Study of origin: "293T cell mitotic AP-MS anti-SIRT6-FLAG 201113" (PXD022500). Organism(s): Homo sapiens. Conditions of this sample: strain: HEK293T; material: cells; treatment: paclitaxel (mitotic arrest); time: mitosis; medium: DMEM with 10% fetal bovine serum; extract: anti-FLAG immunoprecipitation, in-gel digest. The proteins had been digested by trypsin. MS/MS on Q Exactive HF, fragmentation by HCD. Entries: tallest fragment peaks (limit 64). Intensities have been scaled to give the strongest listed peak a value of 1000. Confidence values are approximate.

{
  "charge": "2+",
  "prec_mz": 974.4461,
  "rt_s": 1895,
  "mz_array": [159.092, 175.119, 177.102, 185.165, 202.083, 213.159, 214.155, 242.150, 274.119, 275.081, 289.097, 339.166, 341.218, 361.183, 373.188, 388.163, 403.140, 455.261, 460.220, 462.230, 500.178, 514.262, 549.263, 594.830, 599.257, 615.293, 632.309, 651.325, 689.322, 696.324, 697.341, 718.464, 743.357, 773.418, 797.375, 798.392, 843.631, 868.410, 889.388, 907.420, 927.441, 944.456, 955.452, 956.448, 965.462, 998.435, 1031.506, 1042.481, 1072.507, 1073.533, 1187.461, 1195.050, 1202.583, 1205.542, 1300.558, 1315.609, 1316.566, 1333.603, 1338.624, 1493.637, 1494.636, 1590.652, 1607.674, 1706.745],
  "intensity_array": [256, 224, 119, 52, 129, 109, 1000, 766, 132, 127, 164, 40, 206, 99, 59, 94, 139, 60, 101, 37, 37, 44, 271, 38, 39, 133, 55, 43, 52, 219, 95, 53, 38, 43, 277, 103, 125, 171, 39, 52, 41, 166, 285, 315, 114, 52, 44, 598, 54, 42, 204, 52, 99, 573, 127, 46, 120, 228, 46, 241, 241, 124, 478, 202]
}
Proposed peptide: [+57.0215]-ALVNC[+57.0215]QYSSATFSTGER (moderate)
Observed mass: 1946.878 Da
Fragment matches:
175.119: y1
361.183: y3
462.230: y4
549.263: y5
696.324: y6
797.375: y7
868.410: y8
955.452: y9
1042.481: y10
1205.542: y11
1333.603: y12
1493.637: y13
1607.674: y14
1706.745: y15
242.150: b2
341.218: b3
455.261: b4
615.293: b5
743.357: b6
1316.566: y12-NH3
1590.652: y14-NH3
889.388: b7-NH3
214.155: a2
185.165: LV-CO internal
213.159: LV internal
275.081: NC[+57.0215] internal
289.097: C[+57.0215]Q internal
403.140: NC[+57.0215]Q internal
956.448: y9 iso1
1494.636: y13 iso1